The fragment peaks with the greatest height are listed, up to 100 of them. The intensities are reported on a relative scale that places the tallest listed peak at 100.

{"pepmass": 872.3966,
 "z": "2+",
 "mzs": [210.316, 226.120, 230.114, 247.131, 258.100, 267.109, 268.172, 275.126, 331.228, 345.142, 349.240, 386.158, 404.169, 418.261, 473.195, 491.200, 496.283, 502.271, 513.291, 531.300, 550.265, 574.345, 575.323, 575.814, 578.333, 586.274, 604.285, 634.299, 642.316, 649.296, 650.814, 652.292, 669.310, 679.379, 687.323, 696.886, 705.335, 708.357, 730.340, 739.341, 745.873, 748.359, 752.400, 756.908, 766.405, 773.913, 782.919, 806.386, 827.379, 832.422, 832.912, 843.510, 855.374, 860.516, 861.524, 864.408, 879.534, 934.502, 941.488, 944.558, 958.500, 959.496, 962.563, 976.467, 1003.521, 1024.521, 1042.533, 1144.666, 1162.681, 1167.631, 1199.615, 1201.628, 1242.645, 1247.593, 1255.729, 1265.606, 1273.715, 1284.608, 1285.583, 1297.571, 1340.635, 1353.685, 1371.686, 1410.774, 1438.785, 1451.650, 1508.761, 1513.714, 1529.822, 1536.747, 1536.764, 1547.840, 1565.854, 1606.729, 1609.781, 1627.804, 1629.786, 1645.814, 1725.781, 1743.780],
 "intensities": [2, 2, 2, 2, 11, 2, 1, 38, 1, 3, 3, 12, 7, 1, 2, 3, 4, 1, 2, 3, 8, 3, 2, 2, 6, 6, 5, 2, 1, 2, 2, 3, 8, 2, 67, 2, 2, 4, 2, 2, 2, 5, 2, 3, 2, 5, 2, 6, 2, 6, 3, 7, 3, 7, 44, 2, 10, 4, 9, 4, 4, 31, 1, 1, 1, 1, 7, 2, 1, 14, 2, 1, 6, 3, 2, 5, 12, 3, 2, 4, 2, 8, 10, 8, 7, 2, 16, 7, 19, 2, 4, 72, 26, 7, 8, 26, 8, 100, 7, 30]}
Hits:
1. HHESIT[+79.9663]PPSR[+6.0201]S[+79.9663]PTK[+4.0251] - 85%
2. HHESIT[+79.9663]PPS[+79.9663]R[+6.0201]SPTK[+4.0251] - 10%
Matched intensity: 39%; Bonds covered: 7 of 13; From protein: Structure-specific endonuclease subunit SLX4 (SLX4, Q8IY92); Protein's organism: Homo sapiens; Precursor neutral mass: 1742.779 Da
Peak annotations (top candidate): 247.131 [a2], 275.126 [b2], 331.228 [y3-H2O], 349.240 [y3], 386.158 [b3-H2O], 404.169 [b3], 418.261 [y4-H3PO4], 473.195 [b4-H2O], 491.200 [b4], 586.274 [b5-H2O], 604.285 [b5], 649.296 [b11-H3PO4^2], 687.323 [b6-H3PO4], 748.359 [y6-NH3], 861.524 [y8-H3PO4], 941.488 [y8-H2O], 959.496 [y8], 1042.533 [y9-H3PO4], 1242.645 [y11-H3PO4], 1297.571 [b11-H3PO4], 1340.635 [y11], 1371.686 [y12-H3PO4], 1451.650 [y12-H2O], 1508.761 [y13-H3PO4], 1606.729 [y13], 1743.780 [p]

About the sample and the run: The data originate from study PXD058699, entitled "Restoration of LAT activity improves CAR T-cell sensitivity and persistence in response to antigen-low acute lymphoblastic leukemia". Sample source (organism): Homo sapiens. The digesting enzyme was trypsin. The instrument was Q Exactive HF-X. The peak lists were processed by MaxQuant, which moves fragments of known charge to their 1+ m/z.